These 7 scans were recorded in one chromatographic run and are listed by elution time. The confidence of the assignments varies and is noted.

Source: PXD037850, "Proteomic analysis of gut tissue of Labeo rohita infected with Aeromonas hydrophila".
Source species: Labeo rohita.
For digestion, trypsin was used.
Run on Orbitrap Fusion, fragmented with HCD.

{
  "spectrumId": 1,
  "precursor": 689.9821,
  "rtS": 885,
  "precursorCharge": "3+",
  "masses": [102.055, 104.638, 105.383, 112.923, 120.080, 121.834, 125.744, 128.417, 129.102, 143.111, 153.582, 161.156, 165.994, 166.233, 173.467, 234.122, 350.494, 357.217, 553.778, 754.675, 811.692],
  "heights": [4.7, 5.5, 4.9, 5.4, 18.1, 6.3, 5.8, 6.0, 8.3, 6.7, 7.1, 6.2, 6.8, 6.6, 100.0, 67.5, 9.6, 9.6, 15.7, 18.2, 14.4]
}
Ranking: no reliable match
Neutral mass: 2066.924 Da

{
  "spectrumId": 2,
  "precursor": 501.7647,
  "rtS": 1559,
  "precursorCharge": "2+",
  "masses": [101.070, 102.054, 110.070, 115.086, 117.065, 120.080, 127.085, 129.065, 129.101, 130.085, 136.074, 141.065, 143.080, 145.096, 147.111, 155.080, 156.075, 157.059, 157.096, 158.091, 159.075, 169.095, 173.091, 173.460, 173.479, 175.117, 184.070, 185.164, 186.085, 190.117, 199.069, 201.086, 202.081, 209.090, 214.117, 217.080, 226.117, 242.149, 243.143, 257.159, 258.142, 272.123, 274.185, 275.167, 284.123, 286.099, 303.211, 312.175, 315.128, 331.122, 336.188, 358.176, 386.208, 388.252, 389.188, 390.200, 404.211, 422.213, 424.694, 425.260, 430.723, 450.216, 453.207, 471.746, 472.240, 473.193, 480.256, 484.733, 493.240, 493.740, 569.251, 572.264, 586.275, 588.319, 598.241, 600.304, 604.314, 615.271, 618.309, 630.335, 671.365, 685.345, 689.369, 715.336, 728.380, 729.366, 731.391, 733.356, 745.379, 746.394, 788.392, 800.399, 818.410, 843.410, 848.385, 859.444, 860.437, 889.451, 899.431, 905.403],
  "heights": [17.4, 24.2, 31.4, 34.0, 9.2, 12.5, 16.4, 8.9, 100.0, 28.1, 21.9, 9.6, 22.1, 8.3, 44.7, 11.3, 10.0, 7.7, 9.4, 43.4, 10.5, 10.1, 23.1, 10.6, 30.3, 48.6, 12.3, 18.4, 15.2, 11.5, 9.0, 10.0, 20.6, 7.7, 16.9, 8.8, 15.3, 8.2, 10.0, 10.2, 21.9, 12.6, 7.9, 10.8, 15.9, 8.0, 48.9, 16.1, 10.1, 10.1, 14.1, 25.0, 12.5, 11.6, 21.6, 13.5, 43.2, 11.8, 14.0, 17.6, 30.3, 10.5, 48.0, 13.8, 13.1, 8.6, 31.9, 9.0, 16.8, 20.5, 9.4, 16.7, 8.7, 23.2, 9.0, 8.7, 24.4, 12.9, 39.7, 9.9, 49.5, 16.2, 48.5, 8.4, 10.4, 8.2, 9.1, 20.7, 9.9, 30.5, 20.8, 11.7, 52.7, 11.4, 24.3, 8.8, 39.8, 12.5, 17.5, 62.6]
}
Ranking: {"KEGAEAEIR": "weak"}
Neutral mass: 1001.515 Da
Peak labels:
102.054,immonium E
158.091,y1-NH3
175.117,y1
258.142,b2
386.208,b4
493.240,precursor-NH3^2
493.740,precursor-NH3^2 13C
569.251,b6-NH3
586.275,b6
600.304,y5-NH3
715.336,b7
745.379,y7

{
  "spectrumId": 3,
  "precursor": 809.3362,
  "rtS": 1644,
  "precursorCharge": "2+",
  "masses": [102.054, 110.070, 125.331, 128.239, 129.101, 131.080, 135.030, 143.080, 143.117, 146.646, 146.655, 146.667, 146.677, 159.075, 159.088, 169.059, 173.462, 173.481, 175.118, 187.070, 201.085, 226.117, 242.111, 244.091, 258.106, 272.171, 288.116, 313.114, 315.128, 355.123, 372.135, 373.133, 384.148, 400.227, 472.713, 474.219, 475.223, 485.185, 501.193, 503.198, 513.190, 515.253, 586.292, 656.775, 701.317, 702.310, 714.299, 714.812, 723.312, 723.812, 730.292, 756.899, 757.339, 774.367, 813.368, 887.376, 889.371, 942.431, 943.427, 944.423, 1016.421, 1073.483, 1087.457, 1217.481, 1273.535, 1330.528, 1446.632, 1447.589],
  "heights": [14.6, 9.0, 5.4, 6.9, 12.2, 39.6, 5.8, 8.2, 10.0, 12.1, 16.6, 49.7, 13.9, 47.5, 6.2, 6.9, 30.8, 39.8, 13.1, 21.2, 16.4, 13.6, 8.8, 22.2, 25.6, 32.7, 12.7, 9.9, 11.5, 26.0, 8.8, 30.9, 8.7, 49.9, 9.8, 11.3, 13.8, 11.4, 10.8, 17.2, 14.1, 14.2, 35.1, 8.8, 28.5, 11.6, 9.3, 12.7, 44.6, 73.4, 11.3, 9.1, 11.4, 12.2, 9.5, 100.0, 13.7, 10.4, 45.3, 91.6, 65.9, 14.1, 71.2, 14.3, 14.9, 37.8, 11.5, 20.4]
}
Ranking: none found
Neutral mass: 1616.658 Da

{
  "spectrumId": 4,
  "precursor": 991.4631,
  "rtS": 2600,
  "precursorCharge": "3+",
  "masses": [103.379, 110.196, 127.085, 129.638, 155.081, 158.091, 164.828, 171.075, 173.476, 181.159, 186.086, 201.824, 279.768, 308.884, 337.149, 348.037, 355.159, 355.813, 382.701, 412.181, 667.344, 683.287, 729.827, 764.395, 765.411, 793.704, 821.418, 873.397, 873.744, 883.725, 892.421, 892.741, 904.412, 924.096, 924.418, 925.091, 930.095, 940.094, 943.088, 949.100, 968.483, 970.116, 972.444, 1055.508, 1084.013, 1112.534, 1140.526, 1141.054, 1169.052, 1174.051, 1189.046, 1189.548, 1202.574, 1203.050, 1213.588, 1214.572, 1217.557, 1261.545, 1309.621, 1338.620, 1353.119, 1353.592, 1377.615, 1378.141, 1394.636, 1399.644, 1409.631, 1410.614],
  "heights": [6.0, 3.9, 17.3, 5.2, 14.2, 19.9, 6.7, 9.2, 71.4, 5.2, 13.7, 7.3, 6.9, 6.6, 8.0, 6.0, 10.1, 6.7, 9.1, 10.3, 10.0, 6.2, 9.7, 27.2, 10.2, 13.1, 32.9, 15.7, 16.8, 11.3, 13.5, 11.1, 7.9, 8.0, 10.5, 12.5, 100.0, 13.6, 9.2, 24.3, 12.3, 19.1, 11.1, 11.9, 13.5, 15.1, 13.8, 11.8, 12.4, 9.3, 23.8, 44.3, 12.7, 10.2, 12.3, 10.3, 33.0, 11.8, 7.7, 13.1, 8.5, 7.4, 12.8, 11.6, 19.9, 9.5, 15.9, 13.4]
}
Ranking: unassigned
Neutral mass: 2971.367 Da

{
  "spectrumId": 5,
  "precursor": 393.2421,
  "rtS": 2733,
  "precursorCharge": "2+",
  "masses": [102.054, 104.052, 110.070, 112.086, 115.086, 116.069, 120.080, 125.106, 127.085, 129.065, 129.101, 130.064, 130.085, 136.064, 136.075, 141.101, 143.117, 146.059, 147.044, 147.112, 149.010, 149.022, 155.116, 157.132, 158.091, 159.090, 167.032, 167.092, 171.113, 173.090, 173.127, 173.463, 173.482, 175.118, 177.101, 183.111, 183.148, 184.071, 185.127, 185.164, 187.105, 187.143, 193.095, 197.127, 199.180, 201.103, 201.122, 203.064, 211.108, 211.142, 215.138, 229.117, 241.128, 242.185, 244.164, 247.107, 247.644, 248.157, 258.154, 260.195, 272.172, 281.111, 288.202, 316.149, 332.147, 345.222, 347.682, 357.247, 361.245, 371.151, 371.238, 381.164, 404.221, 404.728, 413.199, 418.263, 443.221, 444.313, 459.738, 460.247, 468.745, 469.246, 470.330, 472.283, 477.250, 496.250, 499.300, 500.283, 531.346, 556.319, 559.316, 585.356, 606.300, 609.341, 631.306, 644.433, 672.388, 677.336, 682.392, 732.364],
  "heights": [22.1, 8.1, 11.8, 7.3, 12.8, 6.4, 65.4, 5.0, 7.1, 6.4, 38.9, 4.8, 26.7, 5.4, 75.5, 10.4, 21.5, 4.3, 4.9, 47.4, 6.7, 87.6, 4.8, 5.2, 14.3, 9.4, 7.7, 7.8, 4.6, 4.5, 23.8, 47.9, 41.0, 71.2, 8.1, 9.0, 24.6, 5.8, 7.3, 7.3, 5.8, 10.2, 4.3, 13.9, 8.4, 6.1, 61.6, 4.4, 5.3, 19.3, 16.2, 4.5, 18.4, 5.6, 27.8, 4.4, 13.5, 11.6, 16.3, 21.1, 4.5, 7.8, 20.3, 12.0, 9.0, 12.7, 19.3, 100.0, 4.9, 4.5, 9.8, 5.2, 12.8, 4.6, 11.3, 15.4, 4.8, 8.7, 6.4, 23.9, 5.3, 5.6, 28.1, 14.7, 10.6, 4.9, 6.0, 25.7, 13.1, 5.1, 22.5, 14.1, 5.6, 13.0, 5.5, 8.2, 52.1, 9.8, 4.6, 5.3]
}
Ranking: {"LSDLPLK": "strong"}
Cleavages seen: 6 of 6; Neutral mass: 784.470 Da
Peak labels:
129.101,y1-H2O
130.085,y1-NH3
147.112,y1
173.127,a2
183.111,b2-H2O
201.122,b2
242.185,y2-H2O
260.195,y2
316.149,b3
357.247,y3
413.199,int SDLP
470.330,y4
585.356,y5
672.388,y6

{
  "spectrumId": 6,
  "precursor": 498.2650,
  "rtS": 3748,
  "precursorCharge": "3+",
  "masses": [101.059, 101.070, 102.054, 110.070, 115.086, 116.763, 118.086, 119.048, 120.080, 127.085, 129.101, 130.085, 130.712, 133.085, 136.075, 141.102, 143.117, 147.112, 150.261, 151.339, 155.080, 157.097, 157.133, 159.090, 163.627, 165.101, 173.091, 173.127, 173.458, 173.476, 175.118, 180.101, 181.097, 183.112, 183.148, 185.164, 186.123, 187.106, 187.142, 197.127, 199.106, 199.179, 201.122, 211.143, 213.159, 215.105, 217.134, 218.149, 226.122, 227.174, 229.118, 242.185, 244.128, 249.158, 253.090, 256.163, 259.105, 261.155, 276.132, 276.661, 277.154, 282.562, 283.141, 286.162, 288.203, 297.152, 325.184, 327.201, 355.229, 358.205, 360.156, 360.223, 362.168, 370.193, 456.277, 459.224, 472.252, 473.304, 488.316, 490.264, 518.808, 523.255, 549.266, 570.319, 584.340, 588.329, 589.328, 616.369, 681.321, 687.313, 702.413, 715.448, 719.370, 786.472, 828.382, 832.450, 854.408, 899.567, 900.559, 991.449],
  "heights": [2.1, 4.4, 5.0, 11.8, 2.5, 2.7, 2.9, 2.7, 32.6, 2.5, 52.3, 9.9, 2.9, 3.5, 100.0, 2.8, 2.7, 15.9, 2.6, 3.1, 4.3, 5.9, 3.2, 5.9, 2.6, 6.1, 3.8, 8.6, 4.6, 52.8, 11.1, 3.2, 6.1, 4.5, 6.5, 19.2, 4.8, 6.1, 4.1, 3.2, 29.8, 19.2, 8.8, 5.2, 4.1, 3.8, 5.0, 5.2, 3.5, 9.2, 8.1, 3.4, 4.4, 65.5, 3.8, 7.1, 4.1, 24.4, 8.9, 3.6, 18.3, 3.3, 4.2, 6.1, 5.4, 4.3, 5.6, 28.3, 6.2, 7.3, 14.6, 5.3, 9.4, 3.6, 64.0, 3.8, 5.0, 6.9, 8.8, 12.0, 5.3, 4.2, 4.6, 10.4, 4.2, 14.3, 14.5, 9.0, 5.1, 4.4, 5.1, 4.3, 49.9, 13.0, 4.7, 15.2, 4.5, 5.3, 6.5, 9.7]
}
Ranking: no reliable match
Neutral mass: 1491.773 Da

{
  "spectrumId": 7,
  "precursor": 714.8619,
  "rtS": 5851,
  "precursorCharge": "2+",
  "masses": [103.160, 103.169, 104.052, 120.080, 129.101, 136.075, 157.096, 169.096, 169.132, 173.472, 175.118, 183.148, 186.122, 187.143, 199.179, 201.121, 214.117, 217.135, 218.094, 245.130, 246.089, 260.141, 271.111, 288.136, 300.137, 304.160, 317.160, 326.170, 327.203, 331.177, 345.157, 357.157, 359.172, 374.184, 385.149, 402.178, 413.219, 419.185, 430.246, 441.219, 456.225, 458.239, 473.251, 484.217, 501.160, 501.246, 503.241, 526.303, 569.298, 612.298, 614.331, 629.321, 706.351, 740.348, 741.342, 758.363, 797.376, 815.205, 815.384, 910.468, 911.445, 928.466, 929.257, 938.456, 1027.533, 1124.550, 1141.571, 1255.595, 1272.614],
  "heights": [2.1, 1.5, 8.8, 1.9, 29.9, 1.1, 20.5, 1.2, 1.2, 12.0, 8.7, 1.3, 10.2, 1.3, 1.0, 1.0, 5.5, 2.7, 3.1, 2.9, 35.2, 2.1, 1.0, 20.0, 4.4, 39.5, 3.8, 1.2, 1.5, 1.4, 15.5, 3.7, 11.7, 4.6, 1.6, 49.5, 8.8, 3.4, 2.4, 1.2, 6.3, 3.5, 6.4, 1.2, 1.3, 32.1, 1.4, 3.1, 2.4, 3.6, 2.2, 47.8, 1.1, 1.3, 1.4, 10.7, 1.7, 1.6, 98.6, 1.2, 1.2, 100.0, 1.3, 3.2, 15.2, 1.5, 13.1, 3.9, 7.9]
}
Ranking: none found
Neutral mass: 1427.709 Da